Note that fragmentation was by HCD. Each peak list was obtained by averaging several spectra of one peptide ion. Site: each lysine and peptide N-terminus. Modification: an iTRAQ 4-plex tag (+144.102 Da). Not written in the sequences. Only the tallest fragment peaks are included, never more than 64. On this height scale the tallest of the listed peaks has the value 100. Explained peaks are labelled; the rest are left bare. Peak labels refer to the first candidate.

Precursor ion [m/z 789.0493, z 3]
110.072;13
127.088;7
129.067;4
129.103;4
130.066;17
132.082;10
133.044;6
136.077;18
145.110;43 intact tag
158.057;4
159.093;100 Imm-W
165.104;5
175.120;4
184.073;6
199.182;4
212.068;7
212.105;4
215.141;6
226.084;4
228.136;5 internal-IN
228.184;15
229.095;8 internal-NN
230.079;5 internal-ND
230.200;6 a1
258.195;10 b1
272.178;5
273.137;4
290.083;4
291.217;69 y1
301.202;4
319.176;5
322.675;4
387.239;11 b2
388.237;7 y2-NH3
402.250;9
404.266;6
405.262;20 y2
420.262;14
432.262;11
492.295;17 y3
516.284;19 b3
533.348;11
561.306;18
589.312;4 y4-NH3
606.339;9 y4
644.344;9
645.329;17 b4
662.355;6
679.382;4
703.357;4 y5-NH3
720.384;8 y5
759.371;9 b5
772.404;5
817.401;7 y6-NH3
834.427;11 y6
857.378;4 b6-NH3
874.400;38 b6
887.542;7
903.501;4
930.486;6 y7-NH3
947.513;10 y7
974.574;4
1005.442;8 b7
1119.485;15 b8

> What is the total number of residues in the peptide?
Number of residues: 17.

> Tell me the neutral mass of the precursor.
2364.126 Da = 3 × (m/z − 1.00728).

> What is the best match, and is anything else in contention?
IEEENDMNWIINNNSNK
Est. probability: 0.99

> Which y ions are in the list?
y1, y2, y3, y4, y5, y6 and y7.

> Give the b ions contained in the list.
b1, b2, b3, b4, b5, b6, b7 and b8.

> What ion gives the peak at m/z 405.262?
The peak at m/z 405.262 comes from y2, that is, the last 2 residues (NK), charge 1+.